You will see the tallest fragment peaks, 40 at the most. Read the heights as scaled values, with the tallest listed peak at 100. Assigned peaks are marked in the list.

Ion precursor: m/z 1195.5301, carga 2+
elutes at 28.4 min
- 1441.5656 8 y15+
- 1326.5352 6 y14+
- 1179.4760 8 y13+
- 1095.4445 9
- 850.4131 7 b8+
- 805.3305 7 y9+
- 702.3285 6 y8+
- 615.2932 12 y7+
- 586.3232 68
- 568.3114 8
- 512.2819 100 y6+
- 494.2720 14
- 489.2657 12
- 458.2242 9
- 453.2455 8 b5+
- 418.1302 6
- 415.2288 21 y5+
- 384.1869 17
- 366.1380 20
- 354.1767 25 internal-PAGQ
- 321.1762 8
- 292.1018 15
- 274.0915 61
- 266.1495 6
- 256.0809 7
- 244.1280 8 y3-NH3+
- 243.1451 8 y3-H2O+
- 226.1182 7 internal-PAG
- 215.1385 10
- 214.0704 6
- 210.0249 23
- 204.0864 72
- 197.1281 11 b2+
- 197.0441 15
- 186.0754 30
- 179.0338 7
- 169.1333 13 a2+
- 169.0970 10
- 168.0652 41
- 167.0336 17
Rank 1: VPAGQSYFVDFGSTECSCPPGGGK
Reliability: 0.90
PTMs: none; Formula: C104H152N26O35S2; Mass error: +4.3 ppm; Explained intensity: 34%; Cleavages seen: 11 of 23; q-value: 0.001; Protein match: Fibulin-2 (FBLN2, P98095); Measured neutral mass: 2389.046 Da; Order not fixed by the main ion series: V1-P2, A3-Q5, S6-F8, G12-E15, P20-K24

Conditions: The biological source of the sample is Homo sapiens. Enzyme: trypsin. Acquired on Q Exactive with HCD.